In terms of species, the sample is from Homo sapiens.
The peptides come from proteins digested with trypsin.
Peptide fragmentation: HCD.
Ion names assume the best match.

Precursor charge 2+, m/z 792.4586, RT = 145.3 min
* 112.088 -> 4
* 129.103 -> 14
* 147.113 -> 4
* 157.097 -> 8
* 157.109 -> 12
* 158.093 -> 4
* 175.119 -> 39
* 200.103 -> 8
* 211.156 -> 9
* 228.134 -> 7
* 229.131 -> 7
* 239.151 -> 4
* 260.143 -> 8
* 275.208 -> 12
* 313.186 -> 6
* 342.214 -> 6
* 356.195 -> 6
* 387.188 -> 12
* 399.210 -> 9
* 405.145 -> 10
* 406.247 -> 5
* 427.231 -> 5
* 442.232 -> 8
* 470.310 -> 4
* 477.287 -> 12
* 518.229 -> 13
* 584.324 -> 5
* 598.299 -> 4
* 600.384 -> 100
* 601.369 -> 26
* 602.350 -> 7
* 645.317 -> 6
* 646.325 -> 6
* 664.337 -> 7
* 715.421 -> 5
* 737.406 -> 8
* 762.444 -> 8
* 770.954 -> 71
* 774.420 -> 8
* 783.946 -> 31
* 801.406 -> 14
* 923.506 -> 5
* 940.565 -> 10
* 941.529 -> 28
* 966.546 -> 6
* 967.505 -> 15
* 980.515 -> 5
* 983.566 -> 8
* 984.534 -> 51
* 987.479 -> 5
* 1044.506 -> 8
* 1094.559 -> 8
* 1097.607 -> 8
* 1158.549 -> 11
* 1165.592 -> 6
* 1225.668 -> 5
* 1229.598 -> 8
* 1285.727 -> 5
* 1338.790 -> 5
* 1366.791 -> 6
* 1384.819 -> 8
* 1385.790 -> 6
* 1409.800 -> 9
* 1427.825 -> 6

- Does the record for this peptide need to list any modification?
  Reportable modification: yes; carbamylation on K7.

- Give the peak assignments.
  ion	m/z
Imm-R-NH3	112.088
y1-H2O	157.109
y1-NH3	158.093
y1	175.119
y2-NH3	229.131
b2-NH3	239.151
internal-QLA	313.186
y3-NH3	342.214
b4	470.310
b5-NH3	584.324
y5	600.384
y6	715.421
prec-NH3^2+	783.946
y8-NH3	966.546
b8-NH3	967.505
y8	983.566
b8	984.534
b9	1097.607
b10	1225.668
b12	1409.800

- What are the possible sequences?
  RVTIMPK(carb)DIQLAR
Match confidence: confident, 98%

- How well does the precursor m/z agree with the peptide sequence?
  Taking 792.4561 as the calculated m/z, the error equals +3.1 ppm.

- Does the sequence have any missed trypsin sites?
  n = 1; after R1.

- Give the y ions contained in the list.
  y1, y5, y6 and y8.